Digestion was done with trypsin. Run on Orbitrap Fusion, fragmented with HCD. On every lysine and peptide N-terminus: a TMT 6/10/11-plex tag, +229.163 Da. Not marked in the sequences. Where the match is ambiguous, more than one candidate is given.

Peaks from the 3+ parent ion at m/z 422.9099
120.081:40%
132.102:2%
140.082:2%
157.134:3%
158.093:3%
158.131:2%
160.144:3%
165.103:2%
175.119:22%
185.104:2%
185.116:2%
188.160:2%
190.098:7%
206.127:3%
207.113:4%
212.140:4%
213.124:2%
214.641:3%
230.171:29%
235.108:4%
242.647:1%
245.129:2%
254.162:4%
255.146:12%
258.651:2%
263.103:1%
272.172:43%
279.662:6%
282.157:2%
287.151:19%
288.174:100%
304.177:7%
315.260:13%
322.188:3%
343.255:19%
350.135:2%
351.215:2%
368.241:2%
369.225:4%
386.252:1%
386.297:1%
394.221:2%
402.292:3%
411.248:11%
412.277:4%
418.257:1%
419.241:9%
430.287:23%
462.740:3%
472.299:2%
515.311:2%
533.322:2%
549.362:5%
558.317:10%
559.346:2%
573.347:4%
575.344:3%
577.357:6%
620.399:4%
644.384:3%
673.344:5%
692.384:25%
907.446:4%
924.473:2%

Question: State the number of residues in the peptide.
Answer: Residues: 8.

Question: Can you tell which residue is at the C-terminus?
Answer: R, that is, arginine.

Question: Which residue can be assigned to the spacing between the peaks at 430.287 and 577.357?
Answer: The interval measures 147.070 and matches phenylalanine (F), residue mass 147.068.

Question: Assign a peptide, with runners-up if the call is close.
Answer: ISFDFRPR
Estimated confidence: 0.99
Alternative assignments: n/a

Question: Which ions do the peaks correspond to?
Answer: 120.081: Imm-F; 158.093: y1-NH3; 175.119: y1; 206.127: y3-NH3^2; 207.113: int(SF-CO); 214.641: y3^2; 230.171: whole tag; 235.108: int(SF); 254.162: y2-H2O; 255.146: y2-NH3; 263.103: int(FD); 272.172: y2; 279.662: y4-NH3^2; 288.174: y4^2; 304.177: int(FR); 315.260: a1; 343.255: b1; 350.135: int(SFD); 402.292: a2; 411.248: y3-NH3; 412.277: b2-H2O; 430.287: b2; 462.740: y7^2; 549.362: a3; 558.317: y4-NH3; 559.346: b3-H2O; 575.344: y4; 577.357: b3; 673.344: y5-NH3; 692.384: b4; 907.446: y7-NH3; 924.473: y7